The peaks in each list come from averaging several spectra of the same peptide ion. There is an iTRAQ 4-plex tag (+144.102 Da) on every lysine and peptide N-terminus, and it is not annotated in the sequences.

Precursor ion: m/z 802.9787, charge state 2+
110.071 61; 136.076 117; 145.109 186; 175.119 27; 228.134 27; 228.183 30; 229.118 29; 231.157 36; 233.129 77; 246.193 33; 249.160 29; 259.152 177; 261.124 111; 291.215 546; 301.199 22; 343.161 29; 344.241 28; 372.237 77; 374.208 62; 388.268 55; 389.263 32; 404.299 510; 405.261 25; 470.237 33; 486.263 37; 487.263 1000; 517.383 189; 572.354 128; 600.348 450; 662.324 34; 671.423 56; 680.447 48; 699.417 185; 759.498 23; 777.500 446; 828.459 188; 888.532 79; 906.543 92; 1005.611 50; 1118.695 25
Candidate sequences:
1) NLDLVEPYILK: 99%
Calculated monoisotopic mass: 1603.9429 Da; Intensity explained: 91%; Cleavages seen: 10 of 10
Assigned peaks: 136.08 imm Y, 145.11 cleaved tag, 229.12 int(LD), 231.16 a1, 233.13 int(PY-CO), 259.15 b1, 261.12 int(PY), 291.22 y1, 344.24 a2, 372.24 b2, 374.21 int(PYI), 404.30 y2, 470.24 b3-NH3, 487.26 b3, 517.38 y3, 572.35 a4, 600.35 b4, 671.42 a5, 680.45 y4, 699.42 b5, 777.50 y5, 828.46 b6, 888.53 y6-H2O, 906.54 y6, 1005.61 y7, 1118.70 y8

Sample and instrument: The sample was obtained from Plasmodium falciparum. How were the ions fragmented? By HCD.